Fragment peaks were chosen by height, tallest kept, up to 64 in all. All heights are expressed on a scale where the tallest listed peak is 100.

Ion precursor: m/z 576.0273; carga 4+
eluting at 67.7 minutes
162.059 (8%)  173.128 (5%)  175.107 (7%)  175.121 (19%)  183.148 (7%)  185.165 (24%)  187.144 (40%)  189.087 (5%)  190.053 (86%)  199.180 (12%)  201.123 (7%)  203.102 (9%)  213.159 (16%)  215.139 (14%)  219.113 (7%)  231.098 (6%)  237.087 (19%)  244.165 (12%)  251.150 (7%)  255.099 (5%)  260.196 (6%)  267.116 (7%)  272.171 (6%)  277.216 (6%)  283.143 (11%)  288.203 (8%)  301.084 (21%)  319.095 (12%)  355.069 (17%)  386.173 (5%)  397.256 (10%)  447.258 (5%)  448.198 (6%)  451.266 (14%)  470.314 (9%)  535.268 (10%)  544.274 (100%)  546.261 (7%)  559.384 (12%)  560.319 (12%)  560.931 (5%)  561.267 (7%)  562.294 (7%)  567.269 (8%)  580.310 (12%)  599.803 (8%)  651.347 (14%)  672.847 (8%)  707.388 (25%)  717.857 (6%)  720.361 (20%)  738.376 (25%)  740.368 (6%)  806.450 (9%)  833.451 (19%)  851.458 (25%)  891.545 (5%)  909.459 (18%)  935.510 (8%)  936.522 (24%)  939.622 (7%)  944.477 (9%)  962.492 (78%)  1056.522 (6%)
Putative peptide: TTDTTHLSSTEAFCVFYHLK (90%)
Elemental formula: C103H153N25O33S; Calculated mass: 2300.0783 Da; Error: +0.8 ppm; Cleavages seen: 8 of 19; Taxon: Homo sapiens; Observed mass: 2300.080 Da; Order taken from the database: D3-A12, L19-K20
Peak assignments: {"a2": 175.11, "b2": 203.10, "y2": 260.20, "y3": 397.26, "y4": 560.32, "y5": 707.39, "y6": 806.45, "y7": 909.46, "y8": 1056.52}

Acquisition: Taxon: Homo sapiens. Sample conditions: strain: HEK293; material: cell lysate; extract: GFP-Trap affinity pull-down. The protease here was trypsin. Instrument used: Q Exactive HF-X. Fragmentation used: HCD.